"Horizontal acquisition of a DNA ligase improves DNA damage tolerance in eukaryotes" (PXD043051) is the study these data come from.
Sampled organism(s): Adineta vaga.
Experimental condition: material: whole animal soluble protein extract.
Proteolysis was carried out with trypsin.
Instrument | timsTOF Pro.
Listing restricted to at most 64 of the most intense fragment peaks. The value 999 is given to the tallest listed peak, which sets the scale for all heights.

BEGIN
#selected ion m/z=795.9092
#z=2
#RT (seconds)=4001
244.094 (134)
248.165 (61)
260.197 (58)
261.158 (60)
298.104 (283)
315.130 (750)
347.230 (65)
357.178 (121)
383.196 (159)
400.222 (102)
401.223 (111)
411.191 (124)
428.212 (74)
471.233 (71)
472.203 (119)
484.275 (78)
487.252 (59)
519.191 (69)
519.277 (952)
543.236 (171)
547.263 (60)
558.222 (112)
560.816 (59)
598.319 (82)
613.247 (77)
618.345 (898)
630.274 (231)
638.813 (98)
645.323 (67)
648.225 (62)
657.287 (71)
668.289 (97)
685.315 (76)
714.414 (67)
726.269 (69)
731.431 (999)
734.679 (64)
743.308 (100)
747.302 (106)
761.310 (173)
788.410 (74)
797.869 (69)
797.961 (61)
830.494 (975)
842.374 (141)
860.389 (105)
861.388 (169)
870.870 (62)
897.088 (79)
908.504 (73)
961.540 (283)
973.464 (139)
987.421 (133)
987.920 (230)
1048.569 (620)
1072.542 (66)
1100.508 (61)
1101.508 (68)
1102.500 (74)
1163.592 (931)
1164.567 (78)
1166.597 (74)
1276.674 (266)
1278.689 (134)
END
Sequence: ANEIDSMVLVGDVTK, firm, 99%
Mods: none
Error: +4.3 ppm
Explained intensity: 74%
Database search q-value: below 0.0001
Explained peaks:
  244.094 int. NE
  248.165 y2
  298.104 b3-17
  315.130 b3
  347.230 y3
  357.178 int. NEI
  400.222 a4
  411.191 b4-17
  428.212 b4
  472.203 int. NEID
  519.277 y5
  543.236 b5
  613.247 b6-17
  618.345 y6
  630.274 b6
  714.414 y7-17
  731.431 y7
  743.308 b7-18
  761.310 b7
  830.494 y8
  842.374 b8-18
  860.389 b8
  961.540 y9
  973.464 b9
  1048.569 y10
  1072.542 b10
  1163.592 y11
  1276.674 y12